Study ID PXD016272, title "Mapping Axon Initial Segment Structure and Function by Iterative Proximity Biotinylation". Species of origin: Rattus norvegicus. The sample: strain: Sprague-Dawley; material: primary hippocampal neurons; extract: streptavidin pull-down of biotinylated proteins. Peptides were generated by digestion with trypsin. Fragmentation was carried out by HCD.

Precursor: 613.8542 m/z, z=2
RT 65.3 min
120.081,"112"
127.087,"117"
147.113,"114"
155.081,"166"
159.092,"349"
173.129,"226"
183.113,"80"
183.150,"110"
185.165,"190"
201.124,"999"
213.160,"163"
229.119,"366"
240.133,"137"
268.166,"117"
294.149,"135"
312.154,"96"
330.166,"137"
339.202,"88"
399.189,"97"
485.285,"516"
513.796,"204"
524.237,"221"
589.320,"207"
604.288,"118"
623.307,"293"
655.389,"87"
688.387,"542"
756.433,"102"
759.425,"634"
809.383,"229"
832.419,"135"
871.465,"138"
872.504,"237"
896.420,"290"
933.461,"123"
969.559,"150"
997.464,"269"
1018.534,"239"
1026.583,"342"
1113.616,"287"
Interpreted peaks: 147.113 -> y1 +K | 589.320 -> y5 | 688.387 -> y6 +V | 759.425 -> y7 +A | 872.504 -> y8 +L | 969.559 -> y9 +P | 485.285 -> y9 2+ | 1026.583 -> y10 +G | 513.796 -> y10 2+ | 1113.616 -> y11 +S | 201.124 -> b2 +LS | 183.113 -> b2-H2O | 240.133 -> b3-H2O | 173.129 -> a2 | 127.087 -> GP-CO internal | 155.081 -> GP internal | 229.119 -> VE internal | 268.166 -> GPL internal | 339.202 -> GPLA internal
Plausible peptides:
#1 LSGPLAVEEALK, 99%
Modifications: none
Molecular formula: C55H95N13O18
Calculated monoisotopic mass: 1225.6918 Da
Mass error: +1.7 ppm
Bonds covered: 8 of 11
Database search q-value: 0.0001
Neutral mass: 1225.694 Da
Order not shown by the fragments: E8-L11